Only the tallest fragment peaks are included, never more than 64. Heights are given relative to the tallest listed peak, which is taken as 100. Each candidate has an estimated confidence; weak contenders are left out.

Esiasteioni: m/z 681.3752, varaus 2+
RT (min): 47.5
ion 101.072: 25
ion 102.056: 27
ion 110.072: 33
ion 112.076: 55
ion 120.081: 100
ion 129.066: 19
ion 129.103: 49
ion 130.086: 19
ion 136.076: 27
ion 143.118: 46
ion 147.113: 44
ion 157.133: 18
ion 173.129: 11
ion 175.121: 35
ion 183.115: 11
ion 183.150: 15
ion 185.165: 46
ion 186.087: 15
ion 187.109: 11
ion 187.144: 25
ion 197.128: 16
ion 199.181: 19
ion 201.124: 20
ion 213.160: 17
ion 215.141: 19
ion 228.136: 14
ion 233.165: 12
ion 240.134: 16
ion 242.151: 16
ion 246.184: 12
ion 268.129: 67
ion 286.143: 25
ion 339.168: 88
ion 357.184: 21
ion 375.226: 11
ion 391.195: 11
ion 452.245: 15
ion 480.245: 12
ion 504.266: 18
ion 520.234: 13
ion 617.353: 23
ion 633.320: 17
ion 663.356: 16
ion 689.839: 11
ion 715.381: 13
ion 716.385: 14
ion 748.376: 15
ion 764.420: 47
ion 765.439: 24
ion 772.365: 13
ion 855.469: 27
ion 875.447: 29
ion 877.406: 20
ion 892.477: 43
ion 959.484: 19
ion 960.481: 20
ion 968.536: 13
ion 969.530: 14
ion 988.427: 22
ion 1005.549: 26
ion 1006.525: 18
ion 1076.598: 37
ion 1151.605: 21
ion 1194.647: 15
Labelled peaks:
* 147.113 = y1+ +K
* 246.184 = y2+ +V
* 375.226 = y3+ +E
* 504.266 = y4+ +E
* 617.353 = y5+ +L
* 764.420 = y6+ +F
* 892.477 = y7+ +Q
* 1005.549 = y8+ +L
* 1076.598 = y9+ +A
* 286.143 = b2+ +EK[+27.9949]
* 357.184 = b3+ +A
* 129.103 = y1-H2O+
* 130.086 = y1-NH3+
* 875.447 = y7-NH3+
* 268.129 = b2-H2O+
* 339.168 = b3-H2O+
* 452.245 = b4-H2O+
* 102.056 = a1+
* 228.136 = int K[+27.9949]A
* 242.151 = int LQ
* 101.072 = Q immonium
* 120.081 = F immonium
Proposed peptides:
1. EK[+27.9949]ALQFLEEVK, 85%
2. none of these, 15%
PTMs: formylation on K2 | Calculated monoisotopic mass: 1360.7238 Da | Share of listed intensity explained: 48% | Protein: T-complex protein 1 subunit zeta (CCT6A, P40227) | Residues: 128-138 | Observed mass: 1360.736 Da | Residues whose order the peaks leave open: E1-K2

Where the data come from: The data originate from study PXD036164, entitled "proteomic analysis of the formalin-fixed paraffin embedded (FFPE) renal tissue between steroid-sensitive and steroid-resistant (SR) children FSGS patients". This one is from Homo sapiens. Experimental condition: material: kidney biopsy, formalin-fixed paraffin-embedded; clinical group: focal segmental glomerulosclerosis (children). Digested with trypsin. Instrument: Q Exactive HF (fragmentation by HCD).